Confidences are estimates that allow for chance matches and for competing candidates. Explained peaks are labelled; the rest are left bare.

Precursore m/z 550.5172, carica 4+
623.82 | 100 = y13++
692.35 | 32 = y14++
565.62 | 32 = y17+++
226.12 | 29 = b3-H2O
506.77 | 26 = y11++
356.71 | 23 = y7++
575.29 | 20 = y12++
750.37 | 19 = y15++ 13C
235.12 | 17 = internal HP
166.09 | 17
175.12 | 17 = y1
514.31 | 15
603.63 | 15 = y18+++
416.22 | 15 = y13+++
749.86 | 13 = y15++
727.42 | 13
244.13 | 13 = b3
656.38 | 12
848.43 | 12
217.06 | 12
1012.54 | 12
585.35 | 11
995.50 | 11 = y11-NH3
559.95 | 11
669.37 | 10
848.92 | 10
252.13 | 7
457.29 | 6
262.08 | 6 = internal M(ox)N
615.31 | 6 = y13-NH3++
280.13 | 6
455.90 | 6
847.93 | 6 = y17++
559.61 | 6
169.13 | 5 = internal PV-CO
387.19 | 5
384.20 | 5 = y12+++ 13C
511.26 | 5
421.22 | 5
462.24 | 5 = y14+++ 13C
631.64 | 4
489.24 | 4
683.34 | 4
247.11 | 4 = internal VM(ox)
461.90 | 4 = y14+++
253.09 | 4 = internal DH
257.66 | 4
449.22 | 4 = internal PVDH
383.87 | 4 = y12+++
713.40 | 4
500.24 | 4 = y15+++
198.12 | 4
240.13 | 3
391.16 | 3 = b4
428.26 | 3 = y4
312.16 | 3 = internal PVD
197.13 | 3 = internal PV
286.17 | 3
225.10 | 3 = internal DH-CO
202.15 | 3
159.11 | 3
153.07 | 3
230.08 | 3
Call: GSVM(ox)NPVDHPHGGGEGRAPVGR (high, 99%)
Modifications: oxidation on M4 | Chemical formula: C90H143N33O30S | Intensity explained: 67% | Measured neutral mass: 2198.040 Da | Order taken from the database: G1-V3, P6-V7, G12-E15, G16-A18, P19-G21

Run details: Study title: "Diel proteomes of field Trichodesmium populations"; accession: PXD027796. Sample details: organism: Trichodesmium; material: colonies of mixed morphology; setting: open ocean surface, subtropical Atlantic; extract: SDS protein extract, tryptic digest. Protein digestion was performed with trypsin. Data acquired on Q Exactive HF.